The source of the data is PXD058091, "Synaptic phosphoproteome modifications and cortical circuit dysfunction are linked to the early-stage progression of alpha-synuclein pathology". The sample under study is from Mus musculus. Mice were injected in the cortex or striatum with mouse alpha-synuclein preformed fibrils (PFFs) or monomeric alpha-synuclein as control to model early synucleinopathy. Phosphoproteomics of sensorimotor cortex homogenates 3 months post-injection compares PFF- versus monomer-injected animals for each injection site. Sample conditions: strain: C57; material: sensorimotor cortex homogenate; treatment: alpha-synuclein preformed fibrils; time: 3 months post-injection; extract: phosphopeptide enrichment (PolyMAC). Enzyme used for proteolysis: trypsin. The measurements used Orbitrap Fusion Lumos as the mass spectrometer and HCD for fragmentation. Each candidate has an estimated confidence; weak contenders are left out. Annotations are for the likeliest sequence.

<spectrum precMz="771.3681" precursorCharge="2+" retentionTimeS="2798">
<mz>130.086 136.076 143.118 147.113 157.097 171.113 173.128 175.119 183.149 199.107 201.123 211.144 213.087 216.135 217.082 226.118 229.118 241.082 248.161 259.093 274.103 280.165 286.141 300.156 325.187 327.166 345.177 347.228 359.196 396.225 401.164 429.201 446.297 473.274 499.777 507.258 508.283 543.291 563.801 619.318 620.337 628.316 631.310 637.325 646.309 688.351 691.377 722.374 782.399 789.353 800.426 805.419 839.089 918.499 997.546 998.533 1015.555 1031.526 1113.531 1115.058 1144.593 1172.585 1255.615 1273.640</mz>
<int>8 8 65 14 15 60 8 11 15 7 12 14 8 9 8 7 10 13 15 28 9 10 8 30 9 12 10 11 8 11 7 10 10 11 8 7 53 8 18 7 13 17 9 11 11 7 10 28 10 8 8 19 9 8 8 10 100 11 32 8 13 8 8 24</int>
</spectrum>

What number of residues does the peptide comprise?
The peptide has 13 residues.

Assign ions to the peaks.
- 147.11: y1 +K
- 789.35: y6
- 1113.53: y9 +PLN
- 171.11: b2 +AV
- 300.16: b3 +E
- 429.20: b4 +E
- 130.09: y1-NH3
- 216.14: y2-H3PO4
- 345.18: y3-H3PO4
- 473.27: y4-H3PO4
- 620.34: y5-H3PO4
- 691.38: y6-H3PO4
- 805.42: y7-H3PO4
- 918.50: y8-H3PO4
- 1015.56: y9-H3PO4
- 508.28: y9-H3PO4^2
- 1144.59: y10-H3PO4
- 1273.64: y11-H3PO4
- 637.33: y11-H3PO4^2
- 143.12: a2
- 722.37: p-H3PO4^2
- 183.15: int PL-CO
- 201.12: int VE-CO
- 211.14: int PL
- 229.12: int VE
- 241.08: int EE-H2O
- 259.09: int EE
- 325.19: int PLN
- 396.23: int PLNA
- 543.29: int PLNAF

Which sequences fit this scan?
* AVEEPLNAFKES(ph)K	0.99